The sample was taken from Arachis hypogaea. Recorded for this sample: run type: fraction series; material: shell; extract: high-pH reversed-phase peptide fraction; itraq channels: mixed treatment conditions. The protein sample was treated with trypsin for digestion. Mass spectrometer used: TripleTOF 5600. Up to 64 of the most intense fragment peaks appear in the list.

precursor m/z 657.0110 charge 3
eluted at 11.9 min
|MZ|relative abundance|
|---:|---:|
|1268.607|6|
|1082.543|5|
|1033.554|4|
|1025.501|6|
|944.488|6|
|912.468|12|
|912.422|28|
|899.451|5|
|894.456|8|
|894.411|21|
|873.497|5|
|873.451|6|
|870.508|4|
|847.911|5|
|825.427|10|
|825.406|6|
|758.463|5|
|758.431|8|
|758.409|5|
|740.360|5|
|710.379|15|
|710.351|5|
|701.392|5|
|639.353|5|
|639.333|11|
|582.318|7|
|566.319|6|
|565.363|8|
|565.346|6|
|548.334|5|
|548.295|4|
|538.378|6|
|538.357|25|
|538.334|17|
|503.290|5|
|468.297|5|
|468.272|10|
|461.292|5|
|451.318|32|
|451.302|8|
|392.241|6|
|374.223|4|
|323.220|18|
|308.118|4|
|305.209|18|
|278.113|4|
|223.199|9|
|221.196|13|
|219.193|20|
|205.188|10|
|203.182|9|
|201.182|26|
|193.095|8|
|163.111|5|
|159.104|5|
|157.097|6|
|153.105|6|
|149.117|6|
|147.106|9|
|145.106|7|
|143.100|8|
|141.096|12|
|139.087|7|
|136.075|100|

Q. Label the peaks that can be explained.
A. 451.318 is y1, 538.357 is y2, 758.431 is y4, 873.451 is y5, 944.488 is y6, 468.272 is b1, 582.318 is b3, 639.333 is b4, 710.379 is b5, 825.406 is b6, 912.422 is b7, 1025.501 is b8, 1268.607 is b11, 894.411 is b7-H2O, 136.075 is imm(Y), 305.209 is tag ion

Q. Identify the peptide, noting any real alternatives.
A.
1) (itraq8)-YGGGAN(deam)SLADGYSK(itraq8) (confidence 0.99)

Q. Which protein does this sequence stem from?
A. Beta-galactosidase (Ahy_A09g041488, A0A445BCW3), residues 1041 to 1054 (not unique: other genes encoding it, 2).

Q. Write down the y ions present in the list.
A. y1, y2, y4, y5 and y6.

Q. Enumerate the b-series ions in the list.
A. b1, b3, b4, b5, b6, b7, b8 and b11.

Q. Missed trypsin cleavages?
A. Zero missed sites.